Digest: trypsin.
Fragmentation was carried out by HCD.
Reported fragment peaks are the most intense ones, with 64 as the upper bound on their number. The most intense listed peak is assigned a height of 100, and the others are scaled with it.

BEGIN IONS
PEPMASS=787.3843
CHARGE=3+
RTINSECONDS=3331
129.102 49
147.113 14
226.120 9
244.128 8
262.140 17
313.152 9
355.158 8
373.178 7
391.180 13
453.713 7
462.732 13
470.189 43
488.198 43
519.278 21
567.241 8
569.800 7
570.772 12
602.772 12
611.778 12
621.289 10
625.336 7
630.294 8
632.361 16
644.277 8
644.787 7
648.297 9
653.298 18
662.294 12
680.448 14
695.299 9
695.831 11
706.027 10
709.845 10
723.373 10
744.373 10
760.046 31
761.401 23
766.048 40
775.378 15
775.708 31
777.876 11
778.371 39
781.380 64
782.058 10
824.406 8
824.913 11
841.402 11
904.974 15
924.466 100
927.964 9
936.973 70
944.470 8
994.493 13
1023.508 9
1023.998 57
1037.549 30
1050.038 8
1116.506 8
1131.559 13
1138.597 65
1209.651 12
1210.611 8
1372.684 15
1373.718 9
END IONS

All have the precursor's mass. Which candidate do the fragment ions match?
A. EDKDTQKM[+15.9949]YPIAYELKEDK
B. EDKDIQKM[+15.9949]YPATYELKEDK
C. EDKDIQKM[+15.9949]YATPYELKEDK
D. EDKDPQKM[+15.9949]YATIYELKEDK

EDKDPQKM[+15.9949]YATIYELKEDK (D). The number of matched b and y ions is 12 for A, 12 for B, 12 for C and 21 for D.

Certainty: near certain
Explained peaks: y1-H2O (129.102), y1 (147.113), internal PQ (226.120), y2-H2O (244.128), y2 (262.140), b3-H2O (355.158), b3 (373.178), y3 (391.180), y7²⁺ (462.732), b4-H2O (470.189), b4 (488.198), y4 (519.278), b5-H2O (567.241), y9²⁺ (569.800), b10-H2O²⁺ (602.772), b10²⁺ (611.778), y5 (632.361), b11-H2O²⁺ (653.298), b11²⁺ (662.294), b6-H2O (695.299), y17³⁺ (706.027), b12-H2O²⁺ (709.845), y6-NH3 (744.373), y6 (761.401), parent-CH4SO³⁺ (766.048), parent-H2O³⁺ (781.380), y13²⁺ (824.406), y13²⁺ 13C (824.913), b7 (841.402), y15-CH4SO²⁺ (904.974), y7 (924.466), y15-H2O²⁺ (927.964), y15²⁺ (936.973), y16²⁺ (994.493), y8 (1037.549), y17-NH3²⁺ (1050.038), y9 (1138.597), y10 (1209.651), y11 (1372.684)